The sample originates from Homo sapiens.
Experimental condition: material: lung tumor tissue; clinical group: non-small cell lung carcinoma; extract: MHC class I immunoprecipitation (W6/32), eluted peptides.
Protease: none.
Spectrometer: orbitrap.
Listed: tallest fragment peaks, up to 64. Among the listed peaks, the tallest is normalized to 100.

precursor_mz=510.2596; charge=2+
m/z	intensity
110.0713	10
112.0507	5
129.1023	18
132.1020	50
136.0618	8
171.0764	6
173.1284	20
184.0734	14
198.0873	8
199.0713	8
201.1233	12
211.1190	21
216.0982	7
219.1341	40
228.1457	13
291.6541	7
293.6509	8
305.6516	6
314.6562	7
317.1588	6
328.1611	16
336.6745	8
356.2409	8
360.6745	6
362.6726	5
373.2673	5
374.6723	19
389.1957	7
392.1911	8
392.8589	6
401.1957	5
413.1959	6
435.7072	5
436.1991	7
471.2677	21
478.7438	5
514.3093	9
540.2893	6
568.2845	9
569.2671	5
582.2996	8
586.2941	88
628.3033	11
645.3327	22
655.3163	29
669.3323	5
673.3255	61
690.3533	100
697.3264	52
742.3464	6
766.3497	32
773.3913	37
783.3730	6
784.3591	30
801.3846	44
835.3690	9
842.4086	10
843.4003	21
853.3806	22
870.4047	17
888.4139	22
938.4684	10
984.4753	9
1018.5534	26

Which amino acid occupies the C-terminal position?
The residue is leucine or isoleucine (L/I).

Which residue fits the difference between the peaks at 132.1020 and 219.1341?
The step is 87.0321; serine (S) has residue mass 87.0320 and matches it.

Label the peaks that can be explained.
* 132.1020 = y1+
* 198.0873 = SQ-H2O internal
* 201.1233 = y2-H2O+
* 211.1190 = b2-NH3+
* 216.0982 = SQ internal
* 219.1341 = y2+
* 228.1457 = b2+
* 293.6509 = b5++
* 328.1611 = b6-H2O++
* 356.2409 = b3+
* 392.1911 = b7-H2O++
* 401.1957 = b7++
* 435.7072 = b8-H2O++
* 436.1991 = b8-NH3++
* 471.2677 = b4+
* 568.2845 = b5-H2O+
* 569.2671 = b5-NH3+
* 586.2941 = b5+
* 645.3327 = a6+
* 655.3163 = b6-H2O+
* 673.3255 = b6+
* 773.3913 = a7+
* 783.3730 = b7-H2O+
* 784.3591 = b7-NH3+
* 801.3846 = b7+
* 870.4047 = b8-H2O+
* 888.4139 = b8+

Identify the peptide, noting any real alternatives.
ARKDDSQSL
How sure: high
Alternatives: none

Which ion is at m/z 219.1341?
The peak at m/z 219.1341 comes from y2+, that is, the last 2 residues (SL), charge 1+.

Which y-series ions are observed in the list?
y1 and y2.

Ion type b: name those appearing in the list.
b2, b3, b4, b5, b6, b7 and b8.

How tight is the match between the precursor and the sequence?
We calculate m/z 510.2594, so the error is +0.3 ppm.